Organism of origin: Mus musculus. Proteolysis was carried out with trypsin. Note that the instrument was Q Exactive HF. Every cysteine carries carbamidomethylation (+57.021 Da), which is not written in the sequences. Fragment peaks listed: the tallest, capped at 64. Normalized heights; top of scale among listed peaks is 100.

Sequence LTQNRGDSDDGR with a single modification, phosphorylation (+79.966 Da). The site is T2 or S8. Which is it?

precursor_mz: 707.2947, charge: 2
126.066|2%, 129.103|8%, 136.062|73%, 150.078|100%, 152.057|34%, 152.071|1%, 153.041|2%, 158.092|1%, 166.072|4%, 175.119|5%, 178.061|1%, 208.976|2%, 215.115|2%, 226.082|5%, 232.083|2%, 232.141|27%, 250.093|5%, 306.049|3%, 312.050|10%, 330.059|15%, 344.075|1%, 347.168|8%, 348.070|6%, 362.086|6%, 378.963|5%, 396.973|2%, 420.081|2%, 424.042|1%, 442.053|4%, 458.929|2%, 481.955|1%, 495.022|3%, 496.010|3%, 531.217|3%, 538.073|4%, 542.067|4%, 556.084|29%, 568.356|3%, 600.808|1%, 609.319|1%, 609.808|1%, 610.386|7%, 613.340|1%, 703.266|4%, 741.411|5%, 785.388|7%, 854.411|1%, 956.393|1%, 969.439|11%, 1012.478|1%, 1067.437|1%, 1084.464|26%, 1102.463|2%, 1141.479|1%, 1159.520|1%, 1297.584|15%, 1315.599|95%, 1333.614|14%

S8 is the modified position, so the peptide reads LTQNRGDS[+79.9663]DDGR. The site that agrees with b5 at 613.340 and b7 at 785.388 is S8 and not T2.

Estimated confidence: 0.99
Peak annotations: y2 232.141, b10-H3PO4 1084.464, b9-H3PO4 969.439, y3 347.168, b7 785.388, y1 175.119, y7-H3PO4 703.266, y5-H3PO4 531.217, y2-NH3 215.115, b8-H3PO4 854.411, b5 613.340, y1-NH3 158.092, b11-H3PO4 1141.479